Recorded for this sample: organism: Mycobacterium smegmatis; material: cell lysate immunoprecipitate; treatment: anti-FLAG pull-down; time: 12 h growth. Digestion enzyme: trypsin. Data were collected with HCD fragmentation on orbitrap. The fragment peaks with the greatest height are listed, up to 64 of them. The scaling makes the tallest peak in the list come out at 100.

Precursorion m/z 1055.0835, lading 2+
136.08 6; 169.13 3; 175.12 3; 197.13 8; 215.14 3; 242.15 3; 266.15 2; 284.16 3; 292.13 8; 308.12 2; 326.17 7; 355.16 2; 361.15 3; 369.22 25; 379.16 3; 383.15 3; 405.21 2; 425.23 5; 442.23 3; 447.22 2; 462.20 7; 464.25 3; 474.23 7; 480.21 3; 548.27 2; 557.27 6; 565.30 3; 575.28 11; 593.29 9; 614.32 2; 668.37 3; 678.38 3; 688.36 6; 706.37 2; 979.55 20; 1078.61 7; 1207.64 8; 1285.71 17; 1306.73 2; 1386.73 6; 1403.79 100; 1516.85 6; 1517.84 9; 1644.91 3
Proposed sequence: LTSYGALPVEVPTIAVEPPR
P(correct): 99%
Mods: none; Molecular formula: C97H157N23O29; Bonds covered: 10 of 19; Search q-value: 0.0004; Residues the ladder does not order: L1-T2, S3-Y4, G5-A6, V9-E10, P12-I14, A15-E17
Peak assignments: [(136.08, "Y immonium"), (175.12, "y1"), (197.13, "b2-H2O"), (215.14, "b2"), (242.15, "int(GAL)"), (284.16, "b3-H2O"), (292.13, "int(YGA)"), (308.12, "int(SYG)"), (326.17, "int(PVE)"), (369.22, "y3"), (379.16, "int(SYGA)"), (405.21, "int(YGAL)"), (447.22, "b4-H2O"), (575.28, "b6-H2O"), (593.29, "b6"), (668.37, "y6"), (678.38, "a7"), (688.36, "b7-H2O"), (706.37, "b7"), (979.55, "y9"), (1078.61, "y10"), (1306.73, "y12"), (1403.79, "y13"), (1516.85, "y14"), (1517.84, "y14 13C"), (1644.91, "y16")]